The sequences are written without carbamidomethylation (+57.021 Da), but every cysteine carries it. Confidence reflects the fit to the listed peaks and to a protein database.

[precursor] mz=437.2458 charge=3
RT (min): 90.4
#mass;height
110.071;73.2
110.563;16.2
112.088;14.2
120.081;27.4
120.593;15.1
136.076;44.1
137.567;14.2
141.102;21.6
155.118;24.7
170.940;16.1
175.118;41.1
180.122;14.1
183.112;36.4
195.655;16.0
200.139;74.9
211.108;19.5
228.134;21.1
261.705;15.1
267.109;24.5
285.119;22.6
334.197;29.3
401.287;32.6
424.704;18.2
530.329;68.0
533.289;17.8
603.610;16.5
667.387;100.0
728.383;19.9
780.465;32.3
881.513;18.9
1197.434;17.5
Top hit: NLNSTLHELLR
Estimated confidence: high, 99%
Other possibilities: -
Mods: none
Chemical formula: C56H96N18O18
Monoisotopic mass: 1308.7150 Da
Error: +0.4 ppm
Share of listed intensity explained: 61%
Backbone bonds with an ion: 7 of 10
From protein: Delta-1-pyrroline-5-carboxylate synthase (ALDH18A1, A0A671WVP4)
Position in protein: 183-193
Taxon: Sparus aurata
Neutral mass: 1308.716 Da
Order not shown by the fragments: N1-L2, N3-S4
What each peak is: {"imm. H": 110.071, "imm. R-NH3": 112.088, "y1+": 175.118, "a2+": 200.139, "b2-NH3+": 211.108, "b2+": 228.134, "int. HE": 267.109, "y5++": 334.197, "y3+": 401.287, "y4+": 530.329, "y9-NH3++": 533.289, "y5+": 667.387, "y6+": 780.465, "y7+": 881.513}

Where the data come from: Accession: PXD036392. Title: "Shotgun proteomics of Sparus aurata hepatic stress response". The sample derives from Sparus aurata. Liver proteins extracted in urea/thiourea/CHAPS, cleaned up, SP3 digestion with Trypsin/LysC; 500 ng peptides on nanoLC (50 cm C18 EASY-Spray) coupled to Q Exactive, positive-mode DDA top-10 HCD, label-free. Recorded for this sample: material: liver; trial: overcrowding; time: 54 days. Proteolytic enzyme: trypsin. Analysis was carried out on Q Exactive.